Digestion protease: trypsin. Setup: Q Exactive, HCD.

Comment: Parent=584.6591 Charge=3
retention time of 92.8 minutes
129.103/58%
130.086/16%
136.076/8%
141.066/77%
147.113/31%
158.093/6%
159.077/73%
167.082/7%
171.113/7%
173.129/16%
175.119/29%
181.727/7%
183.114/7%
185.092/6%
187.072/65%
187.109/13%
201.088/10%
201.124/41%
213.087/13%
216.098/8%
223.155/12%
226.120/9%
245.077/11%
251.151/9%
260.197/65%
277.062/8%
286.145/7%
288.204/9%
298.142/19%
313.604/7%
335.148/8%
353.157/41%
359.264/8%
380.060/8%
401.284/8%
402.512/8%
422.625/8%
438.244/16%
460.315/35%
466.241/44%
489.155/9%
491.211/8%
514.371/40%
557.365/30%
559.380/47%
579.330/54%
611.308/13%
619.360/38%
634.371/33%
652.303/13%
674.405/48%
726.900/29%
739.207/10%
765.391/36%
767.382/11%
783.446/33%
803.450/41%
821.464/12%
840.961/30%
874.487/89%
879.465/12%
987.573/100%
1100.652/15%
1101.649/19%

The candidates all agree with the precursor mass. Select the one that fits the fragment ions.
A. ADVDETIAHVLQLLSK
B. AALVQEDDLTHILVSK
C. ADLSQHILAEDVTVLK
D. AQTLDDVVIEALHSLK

C, peptide ADLSQHILAEDVTVLK.

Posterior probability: 0.99
Annotation: y9 987.57 | y8 874.49 | a2 159.08 | y2 260.20 | b2 187.07 | y1-H2O 129.10 | y6 674.41 | y5 559.38 | internal-LSQH 466.24 | internal-SQH 353.16 | internal-LS 201.12 | y7 803.45 | y11++ 619.36 | b7 765.39 | y4 460.32 | y14++ 783.45 | y1 147.11 | y15++ 840.96 | y13++ 726.90 | y10 iso1 1101.65 | y1-NH3 130.09 | internal-LS-CO 173.13 | y10 1100.65 | b6 652.30 | internal-HI-CO 223.16 | internal-ED 245.08 | internal-AE 201.09 | internal-HI 251.15 | internal-SQH-H2O 335.15 | internal-SQ 216.10 | y3 359.26 | internal-LS-H2O 183.11